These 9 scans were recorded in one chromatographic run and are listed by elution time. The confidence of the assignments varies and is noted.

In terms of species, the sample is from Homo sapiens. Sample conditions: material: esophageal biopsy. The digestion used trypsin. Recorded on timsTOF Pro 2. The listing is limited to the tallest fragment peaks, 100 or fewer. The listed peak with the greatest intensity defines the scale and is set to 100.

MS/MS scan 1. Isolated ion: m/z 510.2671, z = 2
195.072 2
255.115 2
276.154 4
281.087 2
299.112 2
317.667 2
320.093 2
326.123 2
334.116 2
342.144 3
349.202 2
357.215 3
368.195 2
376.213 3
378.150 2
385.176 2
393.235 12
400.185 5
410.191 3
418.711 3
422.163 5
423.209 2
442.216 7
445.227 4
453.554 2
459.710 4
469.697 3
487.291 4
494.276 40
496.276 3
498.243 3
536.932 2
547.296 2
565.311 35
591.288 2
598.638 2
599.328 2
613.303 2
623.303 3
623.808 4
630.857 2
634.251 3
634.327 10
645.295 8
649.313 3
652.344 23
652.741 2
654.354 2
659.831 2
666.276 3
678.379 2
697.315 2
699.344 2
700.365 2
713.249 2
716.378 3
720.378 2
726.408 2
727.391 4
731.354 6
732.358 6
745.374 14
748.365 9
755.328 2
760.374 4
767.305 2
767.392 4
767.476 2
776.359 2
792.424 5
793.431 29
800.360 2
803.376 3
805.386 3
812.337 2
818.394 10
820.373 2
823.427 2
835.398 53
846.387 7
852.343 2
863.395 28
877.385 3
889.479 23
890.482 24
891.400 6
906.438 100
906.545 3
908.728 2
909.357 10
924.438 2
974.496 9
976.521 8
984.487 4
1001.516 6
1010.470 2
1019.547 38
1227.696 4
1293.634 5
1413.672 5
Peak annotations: no ion series assigned
Peptide matches: no peptide assigned

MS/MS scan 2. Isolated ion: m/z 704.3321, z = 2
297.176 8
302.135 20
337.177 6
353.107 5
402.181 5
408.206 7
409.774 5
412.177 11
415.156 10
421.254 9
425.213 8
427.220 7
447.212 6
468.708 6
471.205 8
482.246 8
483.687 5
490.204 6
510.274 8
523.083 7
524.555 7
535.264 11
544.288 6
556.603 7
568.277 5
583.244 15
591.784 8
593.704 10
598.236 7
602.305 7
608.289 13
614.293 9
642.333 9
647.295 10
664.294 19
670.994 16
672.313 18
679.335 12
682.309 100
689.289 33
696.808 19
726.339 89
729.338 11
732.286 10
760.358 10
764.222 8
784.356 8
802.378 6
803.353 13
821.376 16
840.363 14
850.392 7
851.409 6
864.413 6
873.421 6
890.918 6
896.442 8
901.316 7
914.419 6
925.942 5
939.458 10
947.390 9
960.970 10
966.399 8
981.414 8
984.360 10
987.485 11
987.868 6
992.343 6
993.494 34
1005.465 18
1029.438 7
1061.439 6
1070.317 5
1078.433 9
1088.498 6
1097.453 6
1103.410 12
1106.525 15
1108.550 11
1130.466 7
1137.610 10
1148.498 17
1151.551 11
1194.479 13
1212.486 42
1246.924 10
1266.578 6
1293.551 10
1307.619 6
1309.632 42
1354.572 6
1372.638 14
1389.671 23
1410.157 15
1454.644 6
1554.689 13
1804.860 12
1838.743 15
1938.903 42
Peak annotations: y(3) at 302.135 | y(7) at 726.339 | y(9) at 896.442 | y(10) at 993.494 | b(5) at 415.156 | b(7) at 583.244 | b(8) at 682.309 | b(10) at 850.392 | b(12) at 1106.525 | y(4)-18 at 412.177 | y(12)-17 at 1148.498 | b(8)-18 at 664.294 | b(12)-18 at 1088.498 | int. PAQQ at 425.213
Peptide matches:
  GGQGDPAVPAQQPAD (moderate)

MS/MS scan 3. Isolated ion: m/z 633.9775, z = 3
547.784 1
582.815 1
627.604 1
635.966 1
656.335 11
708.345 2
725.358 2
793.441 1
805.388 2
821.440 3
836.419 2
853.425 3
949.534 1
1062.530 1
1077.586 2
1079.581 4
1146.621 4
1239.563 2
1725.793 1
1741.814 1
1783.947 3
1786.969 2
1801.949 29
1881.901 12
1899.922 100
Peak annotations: y(6) at 656.335 | b(5) at 708.345 | b(6) at 821.440 | b(7) at 949.534 | b(8) at 1077.586 | b(14) at 1725.793 | y(7)-98 at 725.358 | y(8)-98 at 853.425 | b(9)-98 at 1146.621 | a(6) at 793.441 | prec at 1899.922
Peptide matches:
  IRDWHLKQS[Phospho]PASPER (moderate)
  IRDWHLKQSPAS[Phospho]PER (very low)
Localization is not certain.
From protein: Keratin, type I cytoskeletal 13 (KRT13, P13646)

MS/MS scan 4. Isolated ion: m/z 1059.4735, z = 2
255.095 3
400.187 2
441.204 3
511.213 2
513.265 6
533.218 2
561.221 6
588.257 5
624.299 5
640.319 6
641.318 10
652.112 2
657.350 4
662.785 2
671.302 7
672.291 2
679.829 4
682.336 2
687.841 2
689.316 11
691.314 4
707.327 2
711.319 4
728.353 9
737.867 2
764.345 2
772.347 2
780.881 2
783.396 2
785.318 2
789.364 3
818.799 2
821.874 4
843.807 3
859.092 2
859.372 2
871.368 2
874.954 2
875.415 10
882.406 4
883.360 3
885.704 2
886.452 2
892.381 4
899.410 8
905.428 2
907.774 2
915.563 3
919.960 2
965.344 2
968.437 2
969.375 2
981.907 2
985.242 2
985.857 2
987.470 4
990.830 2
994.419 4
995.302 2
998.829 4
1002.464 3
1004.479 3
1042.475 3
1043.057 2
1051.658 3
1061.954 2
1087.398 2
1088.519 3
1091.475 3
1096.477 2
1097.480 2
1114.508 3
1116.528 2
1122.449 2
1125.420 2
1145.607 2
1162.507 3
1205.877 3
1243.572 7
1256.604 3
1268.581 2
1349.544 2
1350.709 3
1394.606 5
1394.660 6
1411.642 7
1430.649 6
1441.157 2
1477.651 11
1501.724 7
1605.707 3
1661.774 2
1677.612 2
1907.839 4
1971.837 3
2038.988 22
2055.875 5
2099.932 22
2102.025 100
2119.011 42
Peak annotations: no ion series assigned
Peptide matches: unassigned

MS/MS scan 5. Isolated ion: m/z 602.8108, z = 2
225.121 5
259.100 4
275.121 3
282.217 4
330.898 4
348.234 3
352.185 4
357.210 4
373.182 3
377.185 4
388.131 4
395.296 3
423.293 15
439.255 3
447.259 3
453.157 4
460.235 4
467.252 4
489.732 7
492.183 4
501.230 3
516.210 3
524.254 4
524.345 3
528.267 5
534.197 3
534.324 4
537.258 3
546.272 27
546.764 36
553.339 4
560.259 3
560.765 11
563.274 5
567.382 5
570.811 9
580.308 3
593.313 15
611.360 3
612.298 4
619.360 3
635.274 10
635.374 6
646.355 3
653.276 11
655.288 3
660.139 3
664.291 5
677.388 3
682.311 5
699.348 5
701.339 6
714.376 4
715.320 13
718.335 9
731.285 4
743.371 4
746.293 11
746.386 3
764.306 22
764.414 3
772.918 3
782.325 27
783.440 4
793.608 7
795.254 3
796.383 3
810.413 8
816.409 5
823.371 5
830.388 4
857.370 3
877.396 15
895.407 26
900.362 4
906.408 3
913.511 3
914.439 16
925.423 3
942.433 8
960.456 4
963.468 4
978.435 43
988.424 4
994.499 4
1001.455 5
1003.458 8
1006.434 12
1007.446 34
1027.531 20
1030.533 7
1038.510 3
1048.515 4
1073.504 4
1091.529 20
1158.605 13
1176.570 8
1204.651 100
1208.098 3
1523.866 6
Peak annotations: y(5) at 653.276 | y(6) at 782.325 | y(7) at 895.407 | y(8) at 978.435 | y(8)(2+) at 489.732 | y(9) at 1091.529 | y(9)(2+) at 546.272 | b(4) at 423.293 | b(7) at 810.413 | y(3)-18 at 377.185 | y(5)-18 at 635.274 | y(6)-18 at 764.306 | y(7)-18 at 877.396 | y(9)-64 at 1027.531 | y(9)-18 at 1073.504 | y(9)-18(2+) at 537.258 | b(5)-18 at 534.324 | a(3) at 282.217 | prec-64(2+) at 570.811 | int. IT[Dehydrated]LE at 439.255
Peptide matches:
  LIT[Dehydrated]LEEEM[Oxidation]TK (moderate)
  LITLE[Dehydrated]EEM[Oxidation]TK (very low)
  LITLEEEM[Oxidation]T[Dehydrated]K (very low)
Localization is not certain.
From protein: Protein disulfide-isomerase (P4HB, P07237)

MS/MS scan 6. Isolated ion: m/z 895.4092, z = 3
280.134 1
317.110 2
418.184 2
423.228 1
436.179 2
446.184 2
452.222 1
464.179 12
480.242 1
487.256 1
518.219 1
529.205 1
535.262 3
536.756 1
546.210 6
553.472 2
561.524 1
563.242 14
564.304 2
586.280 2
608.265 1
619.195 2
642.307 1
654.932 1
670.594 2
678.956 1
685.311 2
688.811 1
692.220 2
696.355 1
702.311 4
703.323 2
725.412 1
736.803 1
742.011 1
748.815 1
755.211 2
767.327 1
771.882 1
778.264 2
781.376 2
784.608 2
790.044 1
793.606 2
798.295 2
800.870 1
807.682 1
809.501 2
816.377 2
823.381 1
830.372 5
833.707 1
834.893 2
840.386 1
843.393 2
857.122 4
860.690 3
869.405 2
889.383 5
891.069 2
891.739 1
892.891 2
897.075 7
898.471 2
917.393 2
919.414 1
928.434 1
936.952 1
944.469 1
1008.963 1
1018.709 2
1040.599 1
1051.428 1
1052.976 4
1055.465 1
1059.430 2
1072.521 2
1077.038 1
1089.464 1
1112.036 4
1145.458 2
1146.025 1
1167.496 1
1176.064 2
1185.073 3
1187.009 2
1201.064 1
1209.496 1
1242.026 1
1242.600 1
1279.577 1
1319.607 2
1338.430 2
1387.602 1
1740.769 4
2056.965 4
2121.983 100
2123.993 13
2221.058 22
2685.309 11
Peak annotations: y(6) at 702.311 | y(7) at 830.372 | y(9) at 1072.521 | y(9)(2+) at 536.756 | y(10)(2+) at 586.280 | y(12)(2+) at 703.323 | y(18) at 2121.983 | y(19) at 2221.058 | y(20)(3+) at 790.044 | b(3) at 317.110 | b(4) at 464.179 | b(5) at 563.242 | b(11) at 1279.577 | y(9)-17 at 1055.465 | y(12)-18 at 1387.602 | y(14)-17(2+) at 840.386 | y(18)-17(2+) at 1052.976 | y(20)-17(2+) at 1176.064 | b(5)-17 at 546.210 | b(13)-17(2+) at 748.815 | b(16)-17(2+) at 919.414 | b(20)-18(2+) at 1146.025 | a(4) at 436.179
Peptide matches:
  DSNFVPVNDKYSM[Oxidation]VELQDPNSNR (moderate)

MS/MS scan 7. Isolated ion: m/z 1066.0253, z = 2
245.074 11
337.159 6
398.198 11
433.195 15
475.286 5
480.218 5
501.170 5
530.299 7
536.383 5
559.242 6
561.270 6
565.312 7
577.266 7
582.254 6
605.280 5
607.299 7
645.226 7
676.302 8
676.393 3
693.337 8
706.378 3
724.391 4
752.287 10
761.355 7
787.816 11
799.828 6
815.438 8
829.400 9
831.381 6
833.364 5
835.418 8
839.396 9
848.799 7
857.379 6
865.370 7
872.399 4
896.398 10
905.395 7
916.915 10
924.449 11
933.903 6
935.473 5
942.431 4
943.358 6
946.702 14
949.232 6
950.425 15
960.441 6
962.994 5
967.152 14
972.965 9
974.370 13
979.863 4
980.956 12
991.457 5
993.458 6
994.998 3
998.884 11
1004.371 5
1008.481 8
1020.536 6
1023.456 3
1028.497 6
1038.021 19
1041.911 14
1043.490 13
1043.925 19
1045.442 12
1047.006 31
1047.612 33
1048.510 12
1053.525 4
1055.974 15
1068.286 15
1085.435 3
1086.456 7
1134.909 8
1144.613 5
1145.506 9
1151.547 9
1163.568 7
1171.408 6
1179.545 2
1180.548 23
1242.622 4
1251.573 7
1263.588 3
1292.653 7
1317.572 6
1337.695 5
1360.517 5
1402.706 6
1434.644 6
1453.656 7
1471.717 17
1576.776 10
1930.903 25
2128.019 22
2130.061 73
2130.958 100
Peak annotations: no ion series assigned
Peptide matches: not identified

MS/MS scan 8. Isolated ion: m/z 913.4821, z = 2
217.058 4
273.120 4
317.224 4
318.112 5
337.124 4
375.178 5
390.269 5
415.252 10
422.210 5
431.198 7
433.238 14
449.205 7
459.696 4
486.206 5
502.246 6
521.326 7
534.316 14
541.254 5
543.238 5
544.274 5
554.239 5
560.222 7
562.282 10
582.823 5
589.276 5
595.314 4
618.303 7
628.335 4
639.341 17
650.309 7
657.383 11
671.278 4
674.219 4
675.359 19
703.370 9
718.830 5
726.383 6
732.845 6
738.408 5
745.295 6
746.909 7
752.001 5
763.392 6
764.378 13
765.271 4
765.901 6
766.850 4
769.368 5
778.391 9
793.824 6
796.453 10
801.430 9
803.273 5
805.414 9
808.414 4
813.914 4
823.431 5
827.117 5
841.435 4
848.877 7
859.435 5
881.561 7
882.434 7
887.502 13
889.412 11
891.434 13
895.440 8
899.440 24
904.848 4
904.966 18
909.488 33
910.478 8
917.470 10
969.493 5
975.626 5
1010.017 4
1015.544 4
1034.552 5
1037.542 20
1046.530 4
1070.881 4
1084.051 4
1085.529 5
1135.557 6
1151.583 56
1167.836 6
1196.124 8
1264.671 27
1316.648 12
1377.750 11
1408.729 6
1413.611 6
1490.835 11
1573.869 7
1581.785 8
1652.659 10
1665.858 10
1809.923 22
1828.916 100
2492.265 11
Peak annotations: y(7) at 909.488 | y(8) at 1037.542 | y(9) at 1151.583 | y(10) at 1264.671 | y(11) at 1377.750 | y(12) at 1490.835 | y(13)(2+) at 796.453 | b(4) at 449.205 | b(5) at 562.282 | b(8) at 917.470 | y(3)-17 at 433.238 | y(13)-18 at 1573.869 | b(3)-18 at 318.112 | b(4)-18 at 431.198 | b(5)-18 at 544.274 | prec-17(2+) at 904.966 | int. STLL at 415.252
Peptide matches:
  M[Oxidation]STLLINQPQYAW[Trp->Kynurenin]LK (high)
Monoisotopic mass: 1824.9444 Da
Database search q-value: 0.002
From protein: Alpha-aminoadipic semialdehyde dehydrogenase (ALDH7A1, P49419)
Order not shown by the fragments: M1-S2, P9-K15

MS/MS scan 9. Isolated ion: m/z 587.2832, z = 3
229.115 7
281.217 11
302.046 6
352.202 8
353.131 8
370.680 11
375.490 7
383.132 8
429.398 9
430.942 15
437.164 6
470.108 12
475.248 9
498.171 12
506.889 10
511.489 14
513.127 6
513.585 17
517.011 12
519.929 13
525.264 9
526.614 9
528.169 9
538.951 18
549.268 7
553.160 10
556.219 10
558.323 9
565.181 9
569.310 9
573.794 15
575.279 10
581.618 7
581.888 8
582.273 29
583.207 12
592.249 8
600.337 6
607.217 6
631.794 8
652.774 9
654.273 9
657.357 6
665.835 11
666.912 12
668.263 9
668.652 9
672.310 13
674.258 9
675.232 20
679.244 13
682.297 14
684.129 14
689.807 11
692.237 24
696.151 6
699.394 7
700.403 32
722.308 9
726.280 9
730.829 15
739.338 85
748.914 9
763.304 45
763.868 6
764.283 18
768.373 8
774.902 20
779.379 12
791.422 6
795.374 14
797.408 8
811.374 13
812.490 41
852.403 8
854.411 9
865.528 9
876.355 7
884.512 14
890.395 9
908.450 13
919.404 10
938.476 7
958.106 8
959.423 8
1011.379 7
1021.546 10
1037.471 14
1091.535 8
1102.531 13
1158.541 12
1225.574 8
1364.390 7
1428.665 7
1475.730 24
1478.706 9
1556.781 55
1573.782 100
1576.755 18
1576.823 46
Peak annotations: y(7) at 739.338 | y(8) at 852.403 | y(12)(2+) at 665.835 | b(5) at 583.207 | b(6) at 682.297 | b(7) at 795.374 | b(8) at 908.450 | b(9) at 1021.546 | y(7)-17 at 722.308 | y(14)-18 at 1556.781 | y(14)-17(2+) at 779.379 | prec-17(3+) at 581.618
Peptide matches:
  GQPFEVLIIASDDGFK, carrying an aluminium ion in place of three protons (+23.958 Da) at an undetermined site (very low)